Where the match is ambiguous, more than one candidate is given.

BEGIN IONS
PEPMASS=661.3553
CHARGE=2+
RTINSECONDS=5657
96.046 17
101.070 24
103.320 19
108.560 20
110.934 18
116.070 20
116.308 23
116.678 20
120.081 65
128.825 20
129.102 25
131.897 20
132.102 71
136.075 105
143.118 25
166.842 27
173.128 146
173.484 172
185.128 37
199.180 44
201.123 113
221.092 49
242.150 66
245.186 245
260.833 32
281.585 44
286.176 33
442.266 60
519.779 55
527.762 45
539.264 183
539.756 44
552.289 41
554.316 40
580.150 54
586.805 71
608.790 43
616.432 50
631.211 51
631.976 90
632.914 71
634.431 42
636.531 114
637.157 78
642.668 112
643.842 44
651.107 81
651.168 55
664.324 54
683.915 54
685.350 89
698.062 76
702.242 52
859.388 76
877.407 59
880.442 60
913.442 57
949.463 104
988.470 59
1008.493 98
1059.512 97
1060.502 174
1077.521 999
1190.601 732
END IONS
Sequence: SILQNETYGALL, near certain, 99%
Molecular formula: C59H96N14O20
Calculated monoisotopic mass: 1320.6925 Da
Mass error: +2.7 ppm
Bonds covered: 7 of 11
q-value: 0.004
Protein: Arf-GAP with SH3 domain, ANK repeat and PH domain-containing protein 2 (ASAP2, O43150)
Species: Homo sapiens
Ions assigned: 101.070 [immonium Q]; 132.102 [y1]; 136.075 [immonium Y]; 173.128 [a2]; 185.128 [internal AL]; 201.123 [b2]; 221.092 [internal YG]; 242.150 [internal LQ]; 245.186 [y2]; 442.266 [b4]; 685.350 [b6]; 880.442 [y8]; 949.463 [b8]; 988.470 [b9-H2O]; 1008.493 [y9]; 1059.512 [b10-H2O]; 1060.502 [b10-NH3]; 1077.521 [b10]; 1190.601 [b11]

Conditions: Source organism: Homo sapiens. Recorded for this sample: run type: fraction series; strain: SK-N-MC expressing HLA-A*02:01; material: cells; health: Ewing sarcoma; treatment: untreated; extract: HLA class I peptides (bb7.2 immunoprecipitation); fraction: 9. Proteolytic digestion was not part of the sample preparation. What were the spectra measured on? Orbitrap Fusion.